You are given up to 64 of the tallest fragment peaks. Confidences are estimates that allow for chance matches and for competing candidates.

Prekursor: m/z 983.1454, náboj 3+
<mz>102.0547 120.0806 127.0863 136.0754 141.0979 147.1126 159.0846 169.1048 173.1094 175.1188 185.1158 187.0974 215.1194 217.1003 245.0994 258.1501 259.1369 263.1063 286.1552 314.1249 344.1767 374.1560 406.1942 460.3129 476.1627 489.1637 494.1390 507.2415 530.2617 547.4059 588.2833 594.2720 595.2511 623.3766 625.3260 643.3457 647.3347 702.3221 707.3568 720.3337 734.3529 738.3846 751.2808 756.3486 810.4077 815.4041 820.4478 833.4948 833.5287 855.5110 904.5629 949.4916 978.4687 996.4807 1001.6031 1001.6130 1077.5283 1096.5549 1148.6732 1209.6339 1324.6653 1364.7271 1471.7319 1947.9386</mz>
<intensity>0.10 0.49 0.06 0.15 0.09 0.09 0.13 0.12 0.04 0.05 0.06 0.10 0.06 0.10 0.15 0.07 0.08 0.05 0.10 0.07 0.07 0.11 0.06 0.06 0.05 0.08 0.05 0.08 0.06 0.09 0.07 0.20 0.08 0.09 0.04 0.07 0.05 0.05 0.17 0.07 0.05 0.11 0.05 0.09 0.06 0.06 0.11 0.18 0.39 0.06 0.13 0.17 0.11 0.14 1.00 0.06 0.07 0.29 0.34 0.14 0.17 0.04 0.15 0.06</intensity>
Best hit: VWTADFLYVDEEDSEFPAPLYTIVK (0.90)
Mods: none | Molecular formula: C140H199N27O43 | Calculated monoisotopic mass: 2946.4215 Da | Share of listed intensity explained: 37% | Cleavages seen: 8 of 24 | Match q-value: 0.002 | Neutral mass: 2946.414 Da | Order taken from the database: V1-W2, T3-F6, L7-Y8, V9-E15, P17-L20, T22-V24
Assigned peaks: 147.1126 [y1], 460.3129 [y4], 623.3766 [y5], 1001.6031 [y9], 1148.6732 [y10], 286.1552 [b2], 720.3337 [b6], 996.4807 [b8], 702.3221 [b6-H2O], 815.4041 [b7-H2O], 978.4687 [b8-H2O], 643.3457 [PAPLYT internal], 102.0547 [Imm-E], 120.0806 [Imm-F], 136.0754 [Imm-Y]

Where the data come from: The digest was prepared with trypsin.